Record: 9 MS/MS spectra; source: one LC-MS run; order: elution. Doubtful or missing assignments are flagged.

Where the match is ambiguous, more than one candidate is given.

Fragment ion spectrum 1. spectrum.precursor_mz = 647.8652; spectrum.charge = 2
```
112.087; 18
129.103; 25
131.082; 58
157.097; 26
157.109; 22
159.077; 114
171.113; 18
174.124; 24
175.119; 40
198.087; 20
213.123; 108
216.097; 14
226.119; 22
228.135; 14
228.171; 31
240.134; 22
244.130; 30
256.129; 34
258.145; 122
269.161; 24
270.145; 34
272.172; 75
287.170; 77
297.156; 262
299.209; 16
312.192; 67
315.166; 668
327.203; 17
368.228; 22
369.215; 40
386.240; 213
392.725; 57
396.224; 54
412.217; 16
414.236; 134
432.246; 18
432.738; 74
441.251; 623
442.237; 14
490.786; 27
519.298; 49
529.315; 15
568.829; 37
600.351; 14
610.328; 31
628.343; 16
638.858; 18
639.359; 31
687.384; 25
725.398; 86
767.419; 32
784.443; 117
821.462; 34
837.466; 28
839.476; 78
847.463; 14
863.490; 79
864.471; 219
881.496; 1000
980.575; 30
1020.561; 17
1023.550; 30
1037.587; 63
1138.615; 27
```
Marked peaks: y1 +R at 175.12, y5 at 600.35, y8 +PAA at 839.48, y10 +PS at 1023.55, b2 +GI at 171.11, b4 +TP at 369.22, y1-H2O at 157.11, y7-NH3 at 725.40, y8-H2O at 821.46, precursor-H2O++ at 638.86, precursor-NH3++ at 639.36, imm. R-NH3 at 112.09
Rank 1: GITPSPAATPARR
Match confidence: weak, 60%
Observed mass: 1293.716 Da

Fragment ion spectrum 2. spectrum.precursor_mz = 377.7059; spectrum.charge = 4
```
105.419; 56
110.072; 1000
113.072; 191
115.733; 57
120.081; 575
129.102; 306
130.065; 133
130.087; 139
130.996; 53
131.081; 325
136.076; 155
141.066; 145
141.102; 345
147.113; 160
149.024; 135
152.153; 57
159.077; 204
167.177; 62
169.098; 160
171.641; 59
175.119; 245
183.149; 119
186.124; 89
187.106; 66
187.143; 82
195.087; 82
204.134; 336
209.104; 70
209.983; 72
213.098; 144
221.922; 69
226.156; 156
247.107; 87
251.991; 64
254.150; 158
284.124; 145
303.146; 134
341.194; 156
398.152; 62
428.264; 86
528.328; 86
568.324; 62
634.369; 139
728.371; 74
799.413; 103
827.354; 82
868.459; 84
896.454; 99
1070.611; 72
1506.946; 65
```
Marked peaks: none
Rank 1: no confident match
Observed mass: 1506.794 Da

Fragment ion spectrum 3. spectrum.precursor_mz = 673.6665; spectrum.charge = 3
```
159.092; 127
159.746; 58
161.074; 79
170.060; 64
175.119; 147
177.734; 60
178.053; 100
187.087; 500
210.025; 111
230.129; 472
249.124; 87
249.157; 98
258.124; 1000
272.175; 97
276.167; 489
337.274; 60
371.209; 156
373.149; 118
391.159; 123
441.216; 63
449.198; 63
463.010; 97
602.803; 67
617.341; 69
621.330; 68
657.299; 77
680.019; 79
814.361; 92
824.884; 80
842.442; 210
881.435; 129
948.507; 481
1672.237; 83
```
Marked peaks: y1 +R at 175.12, y2 +P at 272.18, y8 at 948.51, y11++ +GVH at 621.33, y14++ +YED at 824.88, y15++ +L at 881.44, b2 +AW at 258.12, b3 +L at 371.21, a2 at 230.13, imm. W at 159.09
Rank 1: AWLYEDGVHPHAEKNPR
Match confidence: strong, 90%
Precursor mass error: +0.9 ppm
Observed mass: 2017.978 Da

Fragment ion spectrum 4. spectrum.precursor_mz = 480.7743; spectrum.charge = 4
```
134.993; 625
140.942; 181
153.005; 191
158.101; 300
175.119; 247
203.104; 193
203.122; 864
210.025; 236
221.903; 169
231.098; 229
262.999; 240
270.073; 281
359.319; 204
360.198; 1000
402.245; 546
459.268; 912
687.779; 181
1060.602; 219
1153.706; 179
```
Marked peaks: none
Rank 1: no confident match
Observed mass: 1919.068 Da

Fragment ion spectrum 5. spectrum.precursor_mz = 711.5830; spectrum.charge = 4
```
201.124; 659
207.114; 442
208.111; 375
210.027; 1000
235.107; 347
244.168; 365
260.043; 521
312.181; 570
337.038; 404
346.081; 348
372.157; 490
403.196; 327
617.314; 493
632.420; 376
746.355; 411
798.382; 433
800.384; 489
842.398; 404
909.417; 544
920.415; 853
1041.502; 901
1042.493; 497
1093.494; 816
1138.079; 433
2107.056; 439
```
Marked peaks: none
Rank 1: unknown
Observed mass: 2842.303 Da

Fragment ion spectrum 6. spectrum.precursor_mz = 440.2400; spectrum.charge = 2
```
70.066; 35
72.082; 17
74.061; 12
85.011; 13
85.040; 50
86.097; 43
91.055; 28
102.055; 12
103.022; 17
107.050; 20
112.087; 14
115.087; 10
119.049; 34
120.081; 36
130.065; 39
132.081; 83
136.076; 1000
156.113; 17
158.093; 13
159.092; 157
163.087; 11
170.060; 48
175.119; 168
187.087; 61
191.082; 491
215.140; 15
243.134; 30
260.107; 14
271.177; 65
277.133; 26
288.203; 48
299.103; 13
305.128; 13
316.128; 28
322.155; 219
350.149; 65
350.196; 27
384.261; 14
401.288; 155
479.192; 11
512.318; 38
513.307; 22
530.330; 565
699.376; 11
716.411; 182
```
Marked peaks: none
Rank 1: unidentified
Observed mass: 878.465 Da

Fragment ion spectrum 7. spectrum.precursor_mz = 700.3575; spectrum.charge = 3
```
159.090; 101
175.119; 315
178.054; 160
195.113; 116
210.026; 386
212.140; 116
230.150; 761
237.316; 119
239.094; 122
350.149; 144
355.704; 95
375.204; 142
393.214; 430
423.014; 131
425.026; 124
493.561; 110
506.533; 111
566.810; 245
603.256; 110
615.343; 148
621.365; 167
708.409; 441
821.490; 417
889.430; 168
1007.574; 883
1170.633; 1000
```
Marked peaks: none
Rank 1: no peptide assigned
Observed mass: 2098.051 Da

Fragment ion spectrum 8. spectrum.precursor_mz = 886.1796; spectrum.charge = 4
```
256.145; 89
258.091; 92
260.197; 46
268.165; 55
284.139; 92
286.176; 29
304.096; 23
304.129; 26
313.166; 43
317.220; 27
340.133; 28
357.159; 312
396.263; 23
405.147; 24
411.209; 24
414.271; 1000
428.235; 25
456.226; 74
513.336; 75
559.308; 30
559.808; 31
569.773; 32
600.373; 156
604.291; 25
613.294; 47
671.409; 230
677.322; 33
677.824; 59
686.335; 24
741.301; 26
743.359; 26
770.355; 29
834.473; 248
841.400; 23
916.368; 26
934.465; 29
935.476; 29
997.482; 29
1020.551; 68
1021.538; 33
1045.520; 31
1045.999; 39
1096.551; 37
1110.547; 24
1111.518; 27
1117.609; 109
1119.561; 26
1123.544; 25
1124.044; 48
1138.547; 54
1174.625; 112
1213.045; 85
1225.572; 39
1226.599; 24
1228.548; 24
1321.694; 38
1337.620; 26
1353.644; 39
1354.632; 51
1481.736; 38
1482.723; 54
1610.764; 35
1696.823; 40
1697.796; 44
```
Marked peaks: none
Rank 1: unknown
Observed mass: 3540.689 Da

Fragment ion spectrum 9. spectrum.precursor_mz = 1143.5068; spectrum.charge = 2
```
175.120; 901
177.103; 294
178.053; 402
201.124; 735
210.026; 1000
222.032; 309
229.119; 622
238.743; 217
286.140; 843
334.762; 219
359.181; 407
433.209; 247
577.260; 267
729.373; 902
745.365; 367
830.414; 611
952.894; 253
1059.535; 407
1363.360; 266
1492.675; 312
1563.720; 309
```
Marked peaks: none
Rank 1: not identified
Observed mass: 2284.999 Da

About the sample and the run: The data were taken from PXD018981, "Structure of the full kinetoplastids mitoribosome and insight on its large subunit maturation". Species in the dataset: Leishmania tarentolae and Trypanosoma cruzi cruzi. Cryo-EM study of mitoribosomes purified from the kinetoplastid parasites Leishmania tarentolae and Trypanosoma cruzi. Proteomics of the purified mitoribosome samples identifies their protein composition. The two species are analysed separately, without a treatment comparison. The proteins had been digested by trypsin. Data acquired on Q Exactive.